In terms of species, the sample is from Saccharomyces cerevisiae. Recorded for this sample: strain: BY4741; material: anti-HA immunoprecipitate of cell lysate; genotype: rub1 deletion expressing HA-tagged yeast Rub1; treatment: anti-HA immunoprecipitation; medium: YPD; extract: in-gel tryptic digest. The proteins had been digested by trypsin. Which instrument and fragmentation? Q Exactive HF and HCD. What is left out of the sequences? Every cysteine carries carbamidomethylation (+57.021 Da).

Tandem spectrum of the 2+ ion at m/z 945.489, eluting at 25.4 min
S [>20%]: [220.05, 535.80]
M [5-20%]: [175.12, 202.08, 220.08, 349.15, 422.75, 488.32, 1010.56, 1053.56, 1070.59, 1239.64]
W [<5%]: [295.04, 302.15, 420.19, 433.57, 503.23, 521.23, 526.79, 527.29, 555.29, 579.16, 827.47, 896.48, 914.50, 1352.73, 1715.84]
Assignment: SNFATIADPEAREVTLR
Confidence: fairly high
Molecular formula: C81H132N24O28
Matched intensity: 71%
Bonds covered: 7 of 16
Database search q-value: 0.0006
From protein: Elongation factor 3A (YEF3, P16521)
Protein positions: 296-312
Species: Saccharomyces cerevisiae
Observed mass: 1888.963 Da
Ion assignments:
535.80  y9++
175.12  y1
1053.56  y9-NH3
1070.59  y9
202.08  b2
349.15  b3
1239.64  y11-NH3
488.32  y4
420.19  b4
527.29  y9-NH3++
827.47  y7-NH3
1715.84  b16
503.23  b5-H2O
1352.73  y12-NH3
521.23  b5